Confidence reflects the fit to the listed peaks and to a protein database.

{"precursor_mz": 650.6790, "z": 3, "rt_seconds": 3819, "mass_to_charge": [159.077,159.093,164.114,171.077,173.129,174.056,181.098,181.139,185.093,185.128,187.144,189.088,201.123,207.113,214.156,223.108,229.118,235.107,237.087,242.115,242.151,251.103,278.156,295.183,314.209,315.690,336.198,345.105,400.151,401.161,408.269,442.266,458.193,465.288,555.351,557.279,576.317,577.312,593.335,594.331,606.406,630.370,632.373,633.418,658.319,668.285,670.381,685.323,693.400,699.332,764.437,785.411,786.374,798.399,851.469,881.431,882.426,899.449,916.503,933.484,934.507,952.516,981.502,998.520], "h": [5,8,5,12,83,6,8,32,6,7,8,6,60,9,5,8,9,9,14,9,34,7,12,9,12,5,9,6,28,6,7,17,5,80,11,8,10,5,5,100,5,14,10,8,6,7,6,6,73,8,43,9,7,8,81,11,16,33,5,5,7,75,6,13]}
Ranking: {"TVLQIDDNVTSAVEGINR(+6.02)": "99%"}
Theoretical neutral mass: 1949.0161 Da
Bond coverage: 16 of 17
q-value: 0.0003
Protein: Mitochondrial import receptor subunit TOM34 (TOMM34, Q15785)
Residues: 110-127
Measured neutral mass: 1949.015 Da
Order taken from the database: T1-V2
Annotated peaks: 594.33 = y5 | 173.13 = a2 | 851.47 = y8 | 465.29 = y4 | 952.52 = y9 | 693.40 = y6 | 201.12 = b2 | 764.44 = y7 | 242.15 = int. LQ | 899.45 = b8 | 181.14 = y1 | 442.27 = b4 | 882.43 = b8-NH3 | 998.52 = b9 | 171.08 = int. TS-H2O | 314.21 = b3 | 278.16 = y2-NH3 | 555.35 = b5 | 881.43 = b8-H2O | 576.32 = y5-H2O | 785.41 = b7 | 295.18 = y2 | 229.12 = int. ID | 408.27 = y3 | 934.51 = y9-H2O | 345.11 = int. DDN | 189.09 = int. TS | 670.38 = b6 | 164.11 = y1-NH3 | 214.16 = int. LQ-CO | 159.08 = int. SA

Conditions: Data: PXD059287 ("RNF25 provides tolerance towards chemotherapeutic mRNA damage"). organism=Homo sapiens. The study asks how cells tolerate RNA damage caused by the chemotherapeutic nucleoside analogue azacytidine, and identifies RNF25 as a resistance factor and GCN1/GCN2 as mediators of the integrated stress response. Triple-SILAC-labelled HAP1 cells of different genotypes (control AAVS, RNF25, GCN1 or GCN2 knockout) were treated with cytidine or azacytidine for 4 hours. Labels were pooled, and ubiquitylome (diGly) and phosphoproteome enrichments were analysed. The protease used was trypsin. Spectra were acquired by HCD fragmentation; the instrument was Q Exactive Plus.